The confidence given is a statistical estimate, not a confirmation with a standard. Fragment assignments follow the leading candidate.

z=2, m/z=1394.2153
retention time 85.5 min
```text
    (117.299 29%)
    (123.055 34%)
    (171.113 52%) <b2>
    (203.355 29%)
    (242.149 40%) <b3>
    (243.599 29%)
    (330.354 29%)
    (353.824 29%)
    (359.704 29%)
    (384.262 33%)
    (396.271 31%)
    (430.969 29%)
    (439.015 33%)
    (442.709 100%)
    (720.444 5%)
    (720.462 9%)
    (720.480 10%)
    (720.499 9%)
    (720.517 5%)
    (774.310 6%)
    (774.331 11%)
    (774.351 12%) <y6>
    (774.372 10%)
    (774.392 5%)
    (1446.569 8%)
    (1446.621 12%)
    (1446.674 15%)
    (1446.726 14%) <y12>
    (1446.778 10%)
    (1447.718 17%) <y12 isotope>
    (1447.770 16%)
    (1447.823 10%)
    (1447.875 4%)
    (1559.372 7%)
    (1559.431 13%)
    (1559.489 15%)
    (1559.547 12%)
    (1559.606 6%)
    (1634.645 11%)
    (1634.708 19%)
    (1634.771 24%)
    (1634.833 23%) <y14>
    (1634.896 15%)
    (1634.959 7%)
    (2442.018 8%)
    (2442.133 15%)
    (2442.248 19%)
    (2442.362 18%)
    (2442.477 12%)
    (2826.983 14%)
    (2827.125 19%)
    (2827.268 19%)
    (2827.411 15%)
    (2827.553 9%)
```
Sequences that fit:
- GLALGLGIDEDVTSPTFTLISEYYGR	uncertain, 60%

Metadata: Sample details: material: cell pellet. Enzyme used for proteolysis: trypsin. Source instrument: Q Exactive.